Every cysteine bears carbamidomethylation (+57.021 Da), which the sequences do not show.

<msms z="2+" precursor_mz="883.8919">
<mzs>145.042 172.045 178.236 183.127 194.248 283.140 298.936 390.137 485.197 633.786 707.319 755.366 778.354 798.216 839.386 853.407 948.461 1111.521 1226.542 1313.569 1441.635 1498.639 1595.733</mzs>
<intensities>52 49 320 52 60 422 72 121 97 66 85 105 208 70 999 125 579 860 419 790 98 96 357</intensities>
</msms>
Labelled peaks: 1111.521 is y10+, 1313.569 is y12+, 948.461 is y9+, 283.140 is PGQ internal, 1226.542 is y11+, 1595.733 is y15+, 778.354 is y7+, 1441.635 is y13+, 485.197 is PGQSN[+0.9840] internal, 1498.639 is y14+, 707.319 is y6+
Putative peptide: GNPGQSN[+0.9840]YGLANSAMER, 0.99
Modifications: deamidation on N7; Calculated mass: 1765.7690 Da; Mass error: +0.2 ppm; Matched intensity: 66%; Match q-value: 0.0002; Observed mass: 1765.769 Da

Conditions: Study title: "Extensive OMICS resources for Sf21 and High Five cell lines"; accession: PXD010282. Species listed for the study: Spodoptera frugiperda and Trichoplusia ni. Digestion of the proteins employed trypsin. Fragments with a clear isotope pattern were recalculated as singly charged ions.